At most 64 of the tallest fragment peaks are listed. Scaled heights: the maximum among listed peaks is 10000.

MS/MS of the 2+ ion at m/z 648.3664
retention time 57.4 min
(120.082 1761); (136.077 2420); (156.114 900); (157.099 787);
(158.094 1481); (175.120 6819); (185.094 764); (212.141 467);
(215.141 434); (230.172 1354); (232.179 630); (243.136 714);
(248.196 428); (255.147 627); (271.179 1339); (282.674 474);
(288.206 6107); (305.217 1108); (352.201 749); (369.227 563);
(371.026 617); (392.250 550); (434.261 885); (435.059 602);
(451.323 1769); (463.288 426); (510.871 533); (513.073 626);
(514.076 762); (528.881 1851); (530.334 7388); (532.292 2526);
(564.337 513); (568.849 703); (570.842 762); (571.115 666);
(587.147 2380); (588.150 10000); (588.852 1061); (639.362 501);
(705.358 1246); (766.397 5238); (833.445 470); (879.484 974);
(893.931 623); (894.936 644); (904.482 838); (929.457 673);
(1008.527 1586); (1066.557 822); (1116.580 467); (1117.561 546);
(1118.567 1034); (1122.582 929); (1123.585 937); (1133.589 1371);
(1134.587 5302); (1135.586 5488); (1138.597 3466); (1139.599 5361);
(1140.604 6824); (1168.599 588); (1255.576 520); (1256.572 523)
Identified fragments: 158.094 y1-NH3, 175.120 y1, 271.179 y2-NH3, 288.206 y2, 305.217 whole tag, 392.250 b1, 463.288 b2, 530.334 y4, 564.337 b3, 639.362 prec-H2O²⁺, 766.397 b5, 833.445 y7, 879.484 b6, 904.482 y8, 1008.527 b7
Call: [TMTpro]-SATSDLELR 99%
PTMs: a TMTpro tag on the N-terminus
Elemental formula: C48[13C]7H95N13[15N]2O20
Theoretical neutral mass: 1294.7053 Da
Precursor error: +10.0 ppm
Backbone bonds with an ion: 7 of 8
Source protein: Striated muscle-specific serine/threonine-protein kinase (Speg, Q62407)
Position in protein: 490-498
Taxon: Mus musculus
Neutral mass: 1294.718 Da

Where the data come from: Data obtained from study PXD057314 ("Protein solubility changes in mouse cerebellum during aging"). The sample is from Mus musculus. The study examines how protein solubility in mouse cerebellum changes with age, profiling soluble and insoluble (insolubilome) tissue fractions. Samples were pooled in one 18-plex TMT set, and each run is one basic pH reverse phase fraction of that pooled mix. The protein sample was treated with trypsin for digestion. Acquisition: HCD on Orbitrap Exploris 480.